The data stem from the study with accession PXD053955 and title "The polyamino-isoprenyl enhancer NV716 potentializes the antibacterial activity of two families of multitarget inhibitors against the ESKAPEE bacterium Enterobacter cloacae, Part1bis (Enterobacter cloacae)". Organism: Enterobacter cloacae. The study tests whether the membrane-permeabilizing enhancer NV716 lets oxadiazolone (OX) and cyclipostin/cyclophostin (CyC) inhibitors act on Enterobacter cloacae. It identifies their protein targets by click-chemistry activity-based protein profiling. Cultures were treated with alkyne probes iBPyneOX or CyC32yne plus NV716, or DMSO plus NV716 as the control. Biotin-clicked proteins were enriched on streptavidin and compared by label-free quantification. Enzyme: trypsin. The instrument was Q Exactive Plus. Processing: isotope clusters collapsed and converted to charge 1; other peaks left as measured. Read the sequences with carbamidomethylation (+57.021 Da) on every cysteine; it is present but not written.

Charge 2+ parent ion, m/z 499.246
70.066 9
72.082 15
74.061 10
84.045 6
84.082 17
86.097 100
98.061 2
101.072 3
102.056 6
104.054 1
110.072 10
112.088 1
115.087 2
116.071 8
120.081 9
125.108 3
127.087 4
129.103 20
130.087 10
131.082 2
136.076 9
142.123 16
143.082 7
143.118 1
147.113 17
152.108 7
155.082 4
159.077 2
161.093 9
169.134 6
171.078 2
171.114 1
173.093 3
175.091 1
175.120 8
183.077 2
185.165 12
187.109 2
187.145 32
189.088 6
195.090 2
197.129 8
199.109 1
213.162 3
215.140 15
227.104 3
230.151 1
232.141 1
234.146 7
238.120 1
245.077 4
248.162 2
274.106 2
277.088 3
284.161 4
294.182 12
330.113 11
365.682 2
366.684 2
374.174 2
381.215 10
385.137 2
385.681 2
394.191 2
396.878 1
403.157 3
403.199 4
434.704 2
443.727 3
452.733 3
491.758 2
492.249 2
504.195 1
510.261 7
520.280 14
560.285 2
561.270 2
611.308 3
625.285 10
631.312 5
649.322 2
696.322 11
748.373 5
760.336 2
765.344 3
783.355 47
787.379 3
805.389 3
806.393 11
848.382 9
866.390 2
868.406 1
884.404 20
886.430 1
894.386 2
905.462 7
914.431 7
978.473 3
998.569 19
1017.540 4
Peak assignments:
- 74.061: T immonium
- 84.045: E-H2O immonium
- 84.082: K-NH3 immonium
- 86.097: L/I immonium
- 102.056: E immonium
- 120.081: F immonium
- 129.103: y1-H2O+
- 130.087: y1-NH3+
- 131.082: internal SA-CO
- 147.113: y1+
- 159.077: internal SA
- 161.093: internal TS-CO
- 171.078: internal TS-H2O
- 187.145: a2+
- 189.088: internal TS
- 197.129: b2-H2O+
- 215.140: b2+
- 234.146: y2+
- 245.077: internal DE
- 274.106: internal SAD
- 284.161: b3-H2O+
- 381.215: y3+
- 492.249: y4-H2O+
- 510.261: y4+
- 625.285: y5+
- 696.322: y6+
- 765.344: y7-H2O+
- 783.355: y7+
- 866.390: y8-H2O+
- 884.404: y8+
Candidates, best first:
1) LTSADEFSK | 99%
PTMs: none | Chemical formula: C43H68N10O17 | Calculated monoisotopic mass: 996.4764 Da | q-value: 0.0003 | Order not fixed by the main ion series: none